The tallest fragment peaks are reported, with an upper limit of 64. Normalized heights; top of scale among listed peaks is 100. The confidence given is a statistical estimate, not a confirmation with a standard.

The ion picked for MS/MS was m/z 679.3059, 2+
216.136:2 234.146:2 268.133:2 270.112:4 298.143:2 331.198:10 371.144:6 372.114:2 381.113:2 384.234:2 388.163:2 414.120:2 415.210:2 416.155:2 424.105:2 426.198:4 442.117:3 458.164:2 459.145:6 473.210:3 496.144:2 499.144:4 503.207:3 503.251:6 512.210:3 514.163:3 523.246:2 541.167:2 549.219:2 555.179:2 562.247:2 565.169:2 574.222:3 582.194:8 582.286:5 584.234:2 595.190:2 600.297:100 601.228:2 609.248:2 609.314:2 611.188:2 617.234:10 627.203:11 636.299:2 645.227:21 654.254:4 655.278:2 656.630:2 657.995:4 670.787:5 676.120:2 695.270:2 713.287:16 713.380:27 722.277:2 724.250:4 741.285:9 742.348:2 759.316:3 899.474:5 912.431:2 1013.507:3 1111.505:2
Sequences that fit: {"DNDNWIPGDPSK": "secure"}
Mods: none | Elemental formula: C58H84N16O22 | Mass error: +1.9 ppm | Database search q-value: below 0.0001 | Protein match: Fibrinogen beta chain (fgb, A0A8C9XMH8) | Location: 412-423 | Residues whose order the peaks leave open: D1-D3, G8-D9, S11-K12
Peak annotations:
216.136 2 y2-H2O
234.146 2 y2
268.133 2 unassigned
270.112 4 unassigned
298.143 2 unassigned
331.198 10 y3
371.144 6 unassigned
372.114 2 unassigned
381.113 2 unassigned
384.234 2 unassigned
388.163 2 unassigned
414.120 2 unassigned
415.210 2 unassigned
416.155 2 int DNW
424.105 2 unassigned
426.198 4 unassigned
442.117 3 b4-NH3
458.164 2 unassigned
459.145 6 b4
473.210 3 unassigned
496.144 2 unassigned
499.144 4 unassigned
503.207 3 unassigned
503.251 6 y5
512.210 3 unassigned
514.163 3 unassigned
523.246 2 unassigned
541.167 2 unassigned
549.219 2 unassigned
555.179 2 unassigned
562.247 2 unassigned
565.169 2 unassigned
574.222 3 unassigned
582.194 8 unassigned
582.286 5 y6-H2O
584.234 2 unassigned
595.190 2 unassigned
600.297 100 y6
601.228 2 unassigned
609.248 2 unassigned
609.314 2 unassigned
611.188 2 unassigned
617.234 10 a5
627.203 11 unassigned
636.299 2 unassigned
645.227 21 b5
654.254 4 unassigned
655.278 2 unassigned
656.630 2 unassigned
657.995 4 unassigned
670.787 5 prec-NH3++
676.120 2 unassigned
695.270 2 unassigned
713.287 16 unassigned
713.380 27 y7
722.277 2 unassigned
724.250 4 unassigned
741.285 9 b6-NH3
742.348 2 unassigned
759.316 3 unassigned
899.474 5 y8
912.431 2 unassigned
1013.507 3 y9
1111.505 2 y10-NH3

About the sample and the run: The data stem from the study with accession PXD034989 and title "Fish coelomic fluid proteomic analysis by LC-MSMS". The digestion used trypsin. For these measurements the instrument was timsTOF Pro.